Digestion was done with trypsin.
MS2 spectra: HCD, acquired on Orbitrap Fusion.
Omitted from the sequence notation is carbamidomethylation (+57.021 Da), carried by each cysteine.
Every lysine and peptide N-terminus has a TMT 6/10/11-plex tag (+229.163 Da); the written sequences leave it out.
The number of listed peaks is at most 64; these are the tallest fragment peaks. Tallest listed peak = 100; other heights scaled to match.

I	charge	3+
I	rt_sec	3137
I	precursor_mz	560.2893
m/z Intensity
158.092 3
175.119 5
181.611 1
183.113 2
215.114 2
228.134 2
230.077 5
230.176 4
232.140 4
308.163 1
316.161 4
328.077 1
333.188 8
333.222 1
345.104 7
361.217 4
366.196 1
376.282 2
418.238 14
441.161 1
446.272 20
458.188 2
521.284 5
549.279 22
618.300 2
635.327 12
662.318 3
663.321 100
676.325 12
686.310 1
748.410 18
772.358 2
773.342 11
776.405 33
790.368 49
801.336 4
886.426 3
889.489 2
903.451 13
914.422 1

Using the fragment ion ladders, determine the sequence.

The neutral mass is 1677.846 Da for the 3+ precursor at m/z 560.2893.

In the y series, reading runs from the C-terminus and begins at water plus a proton (19.018):
y1 175.119: +156.101 = R
y2 232.140: +57.021 = G
y3 333.188: +101.048 = T
y4 446.272: +113.084 = L/I
y6 676.325: +230.053 = a gap consistent with D + D
y7 790.368: +114.043 = N
y8 903.451: +113.083 = L/I
Whole peptide (MH+) minus the last y ion: 775.40 = an open gap

Take a proton (1.007) as the start and read the b series from the N-terminus:
b? 663.321: +662.314 = an open gap
b? 776.405: +113.084 = L/I
b? 889.489: +113.084 = L/I

Result: <gap 662.314>LLN<gap 230.053>LTGR, incomplete where a mass is shown. Any L could be I.

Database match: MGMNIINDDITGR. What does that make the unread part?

662.314 Da is (tmt)-MGMN, whose residues add up to 662.308.
230.053 Da is DD, whose residues add up to 230.054.
The whole peptide comes to 1677.838 Da, against 1677.846 measured.

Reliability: 0.99
Marked peaks: [(663.32, "b4"), (790.37, "y7"), (776.41, "b5"), (446.27, "y4"), (903.45, "y8"), (676.33, "y6"), (773.34, "y7-NH3"), (333.19, "y3"), (345.10, "internal NDD"), (230.08, "internal ND"), (175.12, "y1"), (316.16, "y3-NH3"), (232.14, "y2"), (158.09, "y1-NH3"), (886.43, "y8-NH3"), (458.19, "internal INDD"), (215.11, "y2-NH3"), (889.49, "b6"), (228.13, "internal NI"), (772.36, "y7-H2O")]